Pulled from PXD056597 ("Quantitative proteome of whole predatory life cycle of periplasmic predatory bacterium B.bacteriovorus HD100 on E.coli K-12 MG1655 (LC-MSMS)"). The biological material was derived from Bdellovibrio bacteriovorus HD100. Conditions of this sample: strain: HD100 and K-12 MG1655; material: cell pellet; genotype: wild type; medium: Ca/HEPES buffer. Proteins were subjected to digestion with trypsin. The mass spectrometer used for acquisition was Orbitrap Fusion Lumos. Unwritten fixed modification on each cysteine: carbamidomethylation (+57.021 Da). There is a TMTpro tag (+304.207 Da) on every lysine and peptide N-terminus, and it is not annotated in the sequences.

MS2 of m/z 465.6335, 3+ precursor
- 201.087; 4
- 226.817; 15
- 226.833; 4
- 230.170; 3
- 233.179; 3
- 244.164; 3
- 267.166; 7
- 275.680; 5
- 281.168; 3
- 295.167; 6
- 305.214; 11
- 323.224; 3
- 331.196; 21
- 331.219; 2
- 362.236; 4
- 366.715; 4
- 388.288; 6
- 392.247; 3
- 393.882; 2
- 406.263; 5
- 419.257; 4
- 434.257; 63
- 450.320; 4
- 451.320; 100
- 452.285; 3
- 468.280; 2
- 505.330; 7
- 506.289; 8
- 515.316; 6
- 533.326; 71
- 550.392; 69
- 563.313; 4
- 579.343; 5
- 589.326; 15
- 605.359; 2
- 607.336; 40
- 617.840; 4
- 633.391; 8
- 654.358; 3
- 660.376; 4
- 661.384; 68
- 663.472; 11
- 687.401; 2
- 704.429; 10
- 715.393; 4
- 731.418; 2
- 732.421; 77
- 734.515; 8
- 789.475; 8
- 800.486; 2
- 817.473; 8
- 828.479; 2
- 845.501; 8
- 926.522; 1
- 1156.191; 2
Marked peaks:
451.320  y1
732.421  b4
533.326  b2
550.392  y2
661.384  b3
434.257  b1
663.472  y3
305.214  cleaved tag
704.429  a4
633.391  a3
734.515  y4
845.501  b5
505.330  a2
515.316  b2-18
406.263  a1
715.393  b4-17
828.479  b5-17
Peptide: EVQALVK (50%); else EVQAIVK (50%)
Mass alone cannot separate the I and L versions.